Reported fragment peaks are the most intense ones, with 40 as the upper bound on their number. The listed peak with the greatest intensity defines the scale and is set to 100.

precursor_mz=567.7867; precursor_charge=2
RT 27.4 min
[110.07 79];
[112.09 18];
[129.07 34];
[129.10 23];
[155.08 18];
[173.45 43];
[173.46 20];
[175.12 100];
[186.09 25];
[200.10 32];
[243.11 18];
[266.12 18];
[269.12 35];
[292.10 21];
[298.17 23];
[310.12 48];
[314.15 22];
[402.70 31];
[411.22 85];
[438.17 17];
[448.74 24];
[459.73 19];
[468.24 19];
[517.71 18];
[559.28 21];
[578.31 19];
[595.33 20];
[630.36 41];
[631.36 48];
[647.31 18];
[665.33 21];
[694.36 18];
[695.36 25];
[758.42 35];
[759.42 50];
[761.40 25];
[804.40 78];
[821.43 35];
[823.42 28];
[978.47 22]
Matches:
#1 AGANPEYTRR	0.99
Modifications: none | Monoisotopic mass: 1133.5578 Da | Precursor error: +0.9 ppm | Bonds covered: 5 of 9 | From protein: Phosphoenolpyruvate carboxykinase (ATP) (pckA, Q8REI2) | Residues: 105-114 | Stretches of unproven order: A1-G2, P5-E6, Y7-R9
Peak identities:
  175.12 y1
  595.33 y4
  821.43 y6
  411.22 y6²⁺
  468.24 y7²⁺
  129.07 b2
  200.10 b3
  314.15 b4
  578.31 y4-NH3
  804.40 y6-NH3
  402.70 y6-NH3²⁺
  459.73 y7-NH3²⁺
  559.28 parent-NH3²⁺
  243.11 int GAN
  647.31 int PEYTR
  112.09 imm. R-NH3

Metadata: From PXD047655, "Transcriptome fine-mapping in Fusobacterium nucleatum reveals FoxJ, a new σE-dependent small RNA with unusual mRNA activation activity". Taxon: Fusobacterium nucleatum subsp. nucleatum ATCC 23726. Proteins were subjected to digestion with trypsin. The peptide ions were fragmented by HCD; the mass spectrometer was Orbitrap Fusion.